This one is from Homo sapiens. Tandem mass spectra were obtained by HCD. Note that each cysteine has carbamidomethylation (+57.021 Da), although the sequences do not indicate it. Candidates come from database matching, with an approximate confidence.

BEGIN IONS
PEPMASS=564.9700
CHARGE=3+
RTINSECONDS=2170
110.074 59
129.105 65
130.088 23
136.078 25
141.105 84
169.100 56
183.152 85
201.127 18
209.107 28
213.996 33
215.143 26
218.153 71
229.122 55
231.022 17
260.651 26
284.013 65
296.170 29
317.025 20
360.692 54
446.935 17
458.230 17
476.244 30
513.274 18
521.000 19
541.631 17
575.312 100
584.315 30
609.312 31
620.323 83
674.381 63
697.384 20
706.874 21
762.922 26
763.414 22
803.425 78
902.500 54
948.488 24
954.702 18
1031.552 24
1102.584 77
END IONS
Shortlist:
- APITAHAEVEVVEEAK: 99%
Mods: none
Elemental formula: C74H121N19O26
Monoisotopic mass: 1691.8730 Da
Precursor mass error: +8.9 ppm
Backbone bonds with an ion: 10 of 15
Order not fixed by the main ion series: A1-P2, I3-A5, A15-K16
Annotation:
| m/z | ion |
|---|---|
| 218.153 | y2 |
| 476.244 | y4 |
| 575.312 | y5 |
| 674.381 | y6 |
| 803.425 | y7 |
| 902.500 | y8 |
| 1031.552 | y9 |
| 1102.584 | y10 |
| 620.323 | y11^2+ |
| 169.100 | b2 |
| 296.170 | b6^2+ |
| 129.105 | y1-18 |
| 130.088 | y1-17 |
| 201.127 | y2-17 |
| 458.230 | y4-18 |
| 141.105 | a2 |
| 209.107 | int(AH) |
| 215.143 | int(IT) |
| 229.122 | int(EV) |
| 110.074 | imm H |